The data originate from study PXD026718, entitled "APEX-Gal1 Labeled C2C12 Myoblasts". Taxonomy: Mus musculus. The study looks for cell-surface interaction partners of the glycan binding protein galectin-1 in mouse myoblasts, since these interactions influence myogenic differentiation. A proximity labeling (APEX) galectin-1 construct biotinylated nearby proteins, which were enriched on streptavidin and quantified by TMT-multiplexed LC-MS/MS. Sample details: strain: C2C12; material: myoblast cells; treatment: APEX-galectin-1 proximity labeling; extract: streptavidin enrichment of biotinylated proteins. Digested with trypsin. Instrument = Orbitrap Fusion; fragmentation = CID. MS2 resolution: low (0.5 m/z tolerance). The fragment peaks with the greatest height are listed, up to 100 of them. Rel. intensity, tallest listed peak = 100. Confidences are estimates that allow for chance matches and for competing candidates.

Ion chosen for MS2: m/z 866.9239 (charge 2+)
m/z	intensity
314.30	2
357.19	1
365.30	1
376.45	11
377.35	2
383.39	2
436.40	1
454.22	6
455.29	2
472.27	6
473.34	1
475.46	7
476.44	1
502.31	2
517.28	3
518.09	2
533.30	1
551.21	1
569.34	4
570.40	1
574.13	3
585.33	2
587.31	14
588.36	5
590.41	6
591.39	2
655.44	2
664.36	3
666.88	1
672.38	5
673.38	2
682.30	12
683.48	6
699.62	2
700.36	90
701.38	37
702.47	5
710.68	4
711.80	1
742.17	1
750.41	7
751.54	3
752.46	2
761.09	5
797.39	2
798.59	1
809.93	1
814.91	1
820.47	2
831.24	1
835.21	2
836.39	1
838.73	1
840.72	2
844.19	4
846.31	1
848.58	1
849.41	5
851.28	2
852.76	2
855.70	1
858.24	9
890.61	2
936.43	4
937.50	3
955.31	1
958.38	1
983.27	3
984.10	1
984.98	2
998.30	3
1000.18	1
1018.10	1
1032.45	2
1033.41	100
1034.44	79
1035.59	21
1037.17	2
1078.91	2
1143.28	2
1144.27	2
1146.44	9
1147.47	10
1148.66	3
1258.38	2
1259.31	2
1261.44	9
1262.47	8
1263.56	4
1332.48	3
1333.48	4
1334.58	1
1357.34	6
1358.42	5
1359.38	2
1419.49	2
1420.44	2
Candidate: DPTSADLPWC[Carbamidomethyl]DVK[TMT6plex]
ID confidence: 0.99
Mods: carbamidomethylation on C10 and a TMT 6/10/11-plex tag on K13 | Elemental formula: C73[13C]4H118N17[15N]O25S | Theoretical neutral mass: 1731.8341 Da | Precursor error: -0.5 ppm | Cleavages seen: 10 of 12 | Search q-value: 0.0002 | Protein match: Retinoic acid early-inducible protein 1-epsilon (Raet1e, Q9CZQ6) | Observed mass: 1731.833 Da
Fragment ions: y1+ (376.45) | y1+ iso1 (377.35) | b5-H2O+ (454.22) | b5-H2O+ iso1 (455.29) | b5+ (472.27) | b5+ iso1 (473.34) | y2+ (475.46) | y2+ iso1 (476.44) | y6++ (517.28) | b6-H2O+ (569.34) | b6-H2O+ iso1 (570.40) | y7++ (574.13) | b6+ (587.31) | b6+ iso1 (588.36) | y3+ (590.41) | y3+ iso1 (591.39) | a7+ (672.38) | b7-H2O+ (682.30) | b7-H2O+ iso1 (683.48) | b7+ (700.36) | b7+ iso1 (701.38) | y10++ (710.68) | y4+ (750.41) | y4+ iso1 (751.54) | y11++ (761.09) | p-H2O++ (858.24) | y5+ (936.43) | y5+ iso1 (937.50) | y6+ (1033.41) | y6+ iso1 (1034.44) | y7+ (1146.44) | y8+ (1261.44) | y8+ iso1 (1262.47)